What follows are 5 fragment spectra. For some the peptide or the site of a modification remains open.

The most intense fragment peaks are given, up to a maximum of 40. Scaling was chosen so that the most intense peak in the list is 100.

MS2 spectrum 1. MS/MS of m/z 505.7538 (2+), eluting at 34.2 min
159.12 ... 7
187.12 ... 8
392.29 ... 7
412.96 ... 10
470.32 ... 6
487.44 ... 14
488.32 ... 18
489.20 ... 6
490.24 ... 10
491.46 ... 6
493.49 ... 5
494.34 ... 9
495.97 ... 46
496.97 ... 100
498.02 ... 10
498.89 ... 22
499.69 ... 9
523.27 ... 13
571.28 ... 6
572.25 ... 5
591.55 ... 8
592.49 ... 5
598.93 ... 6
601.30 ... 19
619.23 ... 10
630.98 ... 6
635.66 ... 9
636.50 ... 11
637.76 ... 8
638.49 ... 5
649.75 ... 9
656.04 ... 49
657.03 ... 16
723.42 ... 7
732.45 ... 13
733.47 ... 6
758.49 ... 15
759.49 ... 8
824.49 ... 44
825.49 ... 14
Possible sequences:
1. SVTSLMMNK [99%]
Molecular formula: C41H75N11O14S2 | From protein: Transcription factor AP-2-beta (TFAP2B, Q92481) | Neutral mass: 1009.493 Da | Order taken from the database: S1-V2, M7-K9
Interpreted peaks: y3 at 392.29, y4 at 523.27, y5 at 636.50, y6 at 723.42, y7 at 824.49, y7++ at 412.96, b2 at 187.12, b5 at 488.32, b5-H2O at 470.32, b6-H2O at 601.30, b7-H2O at 732.45, a2 at 159.12, precursor-H2O++ at 496.97, b5 13C at 489.20, b7-H2O 13C at 733.47, y7 13C at 825.49

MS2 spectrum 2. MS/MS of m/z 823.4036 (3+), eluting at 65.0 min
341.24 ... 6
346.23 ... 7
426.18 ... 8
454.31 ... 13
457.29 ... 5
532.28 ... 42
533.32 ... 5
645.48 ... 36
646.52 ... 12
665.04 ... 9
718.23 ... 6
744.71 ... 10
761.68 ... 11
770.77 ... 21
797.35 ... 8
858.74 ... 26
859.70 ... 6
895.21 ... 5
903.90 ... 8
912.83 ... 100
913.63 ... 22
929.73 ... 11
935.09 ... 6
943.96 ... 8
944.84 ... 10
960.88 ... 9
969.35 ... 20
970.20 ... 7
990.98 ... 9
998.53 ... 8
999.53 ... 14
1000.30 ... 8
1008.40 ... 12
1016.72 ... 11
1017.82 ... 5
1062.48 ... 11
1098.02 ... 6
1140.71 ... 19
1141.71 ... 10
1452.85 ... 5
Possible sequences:
1. QNTGMGPKHLLSMYSAGYEKQK [60%]
Neutral mass: 2467.189 Da
Interpreted peaks: b16++ at 858.74, b20++ at 1098.02, b8-NH3 at 797.35, y4 or b5 at 532.28, y17++ or b18++ at 969.35

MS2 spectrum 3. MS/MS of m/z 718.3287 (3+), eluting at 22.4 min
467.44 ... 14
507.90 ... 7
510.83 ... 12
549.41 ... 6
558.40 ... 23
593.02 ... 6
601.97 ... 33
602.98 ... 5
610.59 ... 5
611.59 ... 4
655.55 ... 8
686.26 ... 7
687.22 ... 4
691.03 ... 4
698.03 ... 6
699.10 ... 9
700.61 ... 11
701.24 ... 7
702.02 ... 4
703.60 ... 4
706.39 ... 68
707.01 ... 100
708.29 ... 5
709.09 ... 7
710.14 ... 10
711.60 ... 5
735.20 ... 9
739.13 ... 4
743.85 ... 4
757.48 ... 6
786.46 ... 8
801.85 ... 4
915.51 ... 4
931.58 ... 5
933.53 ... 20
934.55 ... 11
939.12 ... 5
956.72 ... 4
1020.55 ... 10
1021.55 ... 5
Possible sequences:
1. LQEEGEASSTTSPTEETTQK [90%]
Molecular formula: C86H141N23O41 | From protein: Androgen receptor (AR, P10275) | Neutral mass: 2151.964 Da | Order taken from the database: L1-Q2, E3-E6, S9-T11, P13-T14, E15-K20
Interpreted peaks: y8 at 933.53, y8++ at 467.44, y9 at 1020.55, y9++ at 510.83, y12++ at 655.55, y13++ at 699.10, y18++ at 956.72, b6 at 686.26, b7 at 757.48, b14++ at 710.14, y8-H2O at 915.51, b11-H2O++ at 558.40, b12-H2O++ at 601.97, b6 13C at 687.22, y8 13C at 934.55, y9 13C at 1021.55

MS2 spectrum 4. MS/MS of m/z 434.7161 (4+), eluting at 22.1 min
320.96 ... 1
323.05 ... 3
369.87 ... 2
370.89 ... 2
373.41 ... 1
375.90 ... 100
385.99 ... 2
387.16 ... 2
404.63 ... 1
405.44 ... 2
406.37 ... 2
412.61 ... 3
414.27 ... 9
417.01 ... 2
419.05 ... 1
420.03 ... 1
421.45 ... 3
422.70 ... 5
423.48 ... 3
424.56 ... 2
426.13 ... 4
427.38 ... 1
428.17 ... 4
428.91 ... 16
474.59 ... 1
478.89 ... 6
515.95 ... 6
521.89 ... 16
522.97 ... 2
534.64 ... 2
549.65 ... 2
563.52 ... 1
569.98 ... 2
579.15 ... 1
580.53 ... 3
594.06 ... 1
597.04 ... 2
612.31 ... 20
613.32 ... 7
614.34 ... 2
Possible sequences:
1. HPYVFPDGNANTYIK [90%]
Molecular formula: C81H114N20O23 | From protein: Polypeptide N-acetylgalactosaminyltransferase 14 (GALNT14, Q96FL9) | Neutral mass: 1734.835 Da | Order taken from the database: H1-D7, G8-K15
Interpreted peaks: b7++ at 428.91

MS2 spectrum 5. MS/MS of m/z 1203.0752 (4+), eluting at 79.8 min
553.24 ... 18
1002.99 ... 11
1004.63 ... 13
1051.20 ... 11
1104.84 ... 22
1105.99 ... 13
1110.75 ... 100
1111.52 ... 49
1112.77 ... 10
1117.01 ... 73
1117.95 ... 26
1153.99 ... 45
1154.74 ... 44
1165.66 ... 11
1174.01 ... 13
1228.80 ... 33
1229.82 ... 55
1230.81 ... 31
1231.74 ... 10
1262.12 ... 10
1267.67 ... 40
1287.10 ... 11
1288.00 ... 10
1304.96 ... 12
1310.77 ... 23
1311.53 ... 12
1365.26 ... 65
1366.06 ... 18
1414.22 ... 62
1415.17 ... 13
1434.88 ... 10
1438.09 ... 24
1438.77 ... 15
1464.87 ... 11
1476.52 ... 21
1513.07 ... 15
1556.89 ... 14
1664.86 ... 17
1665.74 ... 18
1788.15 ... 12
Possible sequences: no peptide assigned
Neutral mass: 4808.272 Da

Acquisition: The biological material was derived from Homo sapiens. Protease for the digest: trypsin. Instrument = LTQ Orbitrap Velos; fragmentation = CID. The fragment scans are low resolution (about ±0.5 m/z).